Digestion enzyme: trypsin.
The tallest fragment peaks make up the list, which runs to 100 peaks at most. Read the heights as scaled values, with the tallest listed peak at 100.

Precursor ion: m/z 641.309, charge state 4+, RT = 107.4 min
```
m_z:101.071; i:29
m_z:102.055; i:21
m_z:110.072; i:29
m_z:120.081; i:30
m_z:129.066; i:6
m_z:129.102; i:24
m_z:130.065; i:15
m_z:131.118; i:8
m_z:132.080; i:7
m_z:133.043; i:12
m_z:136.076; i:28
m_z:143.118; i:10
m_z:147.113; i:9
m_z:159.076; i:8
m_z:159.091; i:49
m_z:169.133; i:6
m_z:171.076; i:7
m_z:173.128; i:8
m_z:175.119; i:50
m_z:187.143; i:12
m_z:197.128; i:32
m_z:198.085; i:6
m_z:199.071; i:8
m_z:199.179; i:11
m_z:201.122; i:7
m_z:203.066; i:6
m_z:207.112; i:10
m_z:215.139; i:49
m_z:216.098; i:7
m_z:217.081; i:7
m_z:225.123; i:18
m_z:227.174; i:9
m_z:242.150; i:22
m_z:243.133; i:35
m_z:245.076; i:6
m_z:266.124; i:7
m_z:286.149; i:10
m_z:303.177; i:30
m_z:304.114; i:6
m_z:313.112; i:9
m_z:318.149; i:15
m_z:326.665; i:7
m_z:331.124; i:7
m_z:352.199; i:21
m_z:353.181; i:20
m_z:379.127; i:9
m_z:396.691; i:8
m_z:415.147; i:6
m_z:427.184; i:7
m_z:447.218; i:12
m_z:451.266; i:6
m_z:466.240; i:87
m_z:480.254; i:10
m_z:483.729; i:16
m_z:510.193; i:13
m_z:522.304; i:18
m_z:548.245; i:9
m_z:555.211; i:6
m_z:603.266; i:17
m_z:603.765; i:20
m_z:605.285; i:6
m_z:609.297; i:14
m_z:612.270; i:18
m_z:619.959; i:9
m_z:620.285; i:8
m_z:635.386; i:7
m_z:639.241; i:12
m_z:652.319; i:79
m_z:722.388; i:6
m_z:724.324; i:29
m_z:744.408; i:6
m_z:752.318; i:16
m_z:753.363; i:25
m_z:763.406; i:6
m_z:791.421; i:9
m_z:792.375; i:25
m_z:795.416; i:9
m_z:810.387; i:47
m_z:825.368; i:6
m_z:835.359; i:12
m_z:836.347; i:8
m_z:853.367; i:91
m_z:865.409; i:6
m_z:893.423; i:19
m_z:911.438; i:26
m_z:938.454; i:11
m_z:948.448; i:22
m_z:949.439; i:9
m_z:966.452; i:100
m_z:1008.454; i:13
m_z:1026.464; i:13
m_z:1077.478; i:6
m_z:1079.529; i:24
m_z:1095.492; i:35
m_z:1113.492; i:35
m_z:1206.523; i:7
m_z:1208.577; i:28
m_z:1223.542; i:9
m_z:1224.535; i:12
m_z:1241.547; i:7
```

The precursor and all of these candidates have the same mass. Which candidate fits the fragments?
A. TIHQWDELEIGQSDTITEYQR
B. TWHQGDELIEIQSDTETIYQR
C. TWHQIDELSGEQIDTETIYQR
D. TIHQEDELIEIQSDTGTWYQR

Choose D, TIHQEDELIEIQSDTGTWYQR. Looking at matched b and y ions, we get 6 for A, 4 for B, 3 for C and 22 for D.

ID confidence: confident, 99%
Explained peaks: y1 175.119 | y2 303.177 | y3 466.240 | y4 652.319 | y4++ 326.665 | y5 753.363 | y6 810.387 | y7 911.438 | y8 1026.464 | y9 1113.492 | y10 1241.547 | b2 215.139 | b3 352.199 | b4 480.254 | b5 609.297 | b6 724.324 | b7 853.367 | b7++ 427.184 | b8 966.452 | b8++ 483.729 | b9 1079.529 | b10 1208.577 | y2-NH3 286.149 | y4-NH3++ 318.149 | y6-H2O 792.375 | y6-H2O++ 396.691 | y7-H2O 893.423 | y7-H2O++ 447.218 | y8-H2O 1008.454 | y9-H2O 1095.492 | y9-H2O++ 548.245 | y10-H2O 1223.542 | y10-NH3 1224.535 | y10-H2O++ 612.270 | b2-H2O 197.128 | b7-H2O 835.359 | b7-NH3 836.347 | b8-H2O 948.448 | a2 187.143 | a7 825.368 | a8 938.454 | internal-TG 159.076 | internal-QS-H2O 198.085 | internal-DT-H2O 199.071 | internal-LI-CO 199.179 | internal-SD 203.066 | internal-QS 216.098 | internal-DT 217.081 | internal-EL-H2O 225.123 | internal-LI 227.174 | internal-IQ 242.150 | internal-EL 243.133 | internal-ED 245.076 | internal-HQ 266.124 | internal-SDT 304.114 | internal-QSD-H2O 313.112 | internal-QSD 331.124 | internal-HQED 510.193 | imm Q 101.071 | imm E 102.055 | imm H 110.072 | imm Y 136.076 | imm W 159.091